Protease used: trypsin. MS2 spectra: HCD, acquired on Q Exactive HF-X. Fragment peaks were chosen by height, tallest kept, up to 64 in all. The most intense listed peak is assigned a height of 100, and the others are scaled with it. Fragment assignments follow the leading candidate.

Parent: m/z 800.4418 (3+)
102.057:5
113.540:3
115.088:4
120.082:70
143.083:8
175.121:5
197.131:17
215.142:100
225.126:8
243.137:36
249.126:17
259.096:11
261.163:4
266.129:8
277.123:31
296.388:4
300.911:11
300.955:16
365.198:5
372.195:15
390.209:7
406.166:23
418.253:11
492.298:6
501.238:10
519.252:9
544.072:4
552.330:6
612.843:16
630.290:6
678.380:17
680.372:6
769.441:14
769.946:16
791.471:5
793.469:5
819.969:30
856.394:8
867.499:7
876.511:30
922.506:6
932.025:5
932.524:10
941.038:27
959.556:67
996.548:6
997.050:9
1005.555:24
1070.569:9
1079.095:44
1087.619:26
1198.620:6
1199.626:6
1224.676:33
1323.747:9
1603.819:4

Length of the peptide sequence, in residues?
It contains 20 residues.

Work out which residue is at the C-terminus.
R, that is, arginine.

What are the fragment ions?
175.121 -> y(1), 492.298 -> y(4), 678.380 -> y(5), 791.471 -> y(6), 959.556 -> y(8), 1087.619 -> y(9), 1224.676 -> y(10), 612.843 -> y(10)(2+), 1323.747 -> y(11), 769.441 -> y(13)(2+), 819.969 -> y(14)(2+), 876.511 -> y(15)(2+), 941.038 -> y(16)(2+), 1005.555 -> y(17)(2+), 1079.095 -> y(18)(2+), 243.137 -> b(2), 390.209 -> b(3), 519.252 -> b(4), 867.499 -> y(15)-18(2+), 932.025 -> y(16)-18(2+), 932.524 -> y(16)-17(2+), 996.548 -> y(17)-18(2+), 997.050 -> y(17)-17(2+), 1070.569 -> y(18)-17(2+), 225.126 -> b(2)-18, 372.195 -> b(3)-18, 501.238 -> b(4)-18, 630.290 -> b(5)-18, 102.057 -> a(1), 215.142 -> a(2), 249.126 -> internal FE-28, 259.096 -> internal EE, 261.163 -> internal IF, 266.129 -> internal HQ, 277.123 -> internal FE, 365.198 -> internal VHQ, 406.166 -> internal FEE, 120.082 -> imm. F, 769.946 -> y(13)(2+) M+1

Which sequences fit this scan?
{"EIFEELTTLVHQPAIWFVAR": 0.99}

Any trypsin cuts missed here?
No missed cleavages.

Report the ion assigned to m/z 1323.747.
That's y(11) at m/z 1323.747, in other words the last 11 residues (VHQPAIWFVAR), charge 1+.